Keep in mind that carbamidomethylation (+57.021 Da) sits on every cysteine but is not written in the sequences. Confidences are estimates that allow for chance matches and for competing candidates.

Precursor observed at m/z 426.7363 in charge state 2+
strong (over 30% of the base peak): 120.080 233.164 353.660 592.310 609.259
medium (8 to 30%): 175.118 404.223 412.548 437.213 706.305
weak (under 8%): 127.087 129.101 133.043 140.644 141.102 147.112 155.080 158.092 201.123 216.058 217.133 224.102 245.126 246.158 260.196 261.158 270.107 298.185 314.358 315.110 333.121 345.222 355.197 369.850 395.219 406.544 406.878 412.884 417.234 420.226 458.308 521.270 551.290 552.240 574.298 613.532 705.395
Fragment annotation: imm. F at 120.080, y5 at 592.310, a2 at 233.164, y4 at 521.270, y6 at 705.395, int. ATC at 333.121, int. ATC-H2O at 315.110, b2 at 261.158, y3 at 420.226, y1-H2O at 129.101, y1 at 147.112, y2 at 260.196, y5-H2O at 574.298, imm. C(cam) at 133.043
Rank 1: FIATCLK
Probability correct: 0.99
PTMs: only the fixed ones
Theoretical neutral mass: 851.4575 Da
Error: +0.6 ppm
Explained intensity: 48%
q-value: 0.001
From protein: Rho GTPase-activating protein 26 (CELE_T04C9.1, H2KZV6)
Position in protein: 82-88
Taxon: Caenorhabditis elegans
Neutral mass: 851.458 Da

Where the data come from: This one is from Caenorhabditis elegans. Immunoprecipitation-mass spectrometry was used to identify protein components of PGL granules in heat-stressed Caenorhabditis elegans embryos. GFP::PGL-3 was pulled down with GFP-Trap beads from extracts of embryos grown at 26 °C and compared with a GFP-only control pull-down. Experimental condition: material: embryos; treatment: heat stress (26 °C); extract: GFP-Trap immunoprecipitation. Digested with trypsin. The fragmentation method was HCD, and the measurements were made on Orbitrap Exploris 480.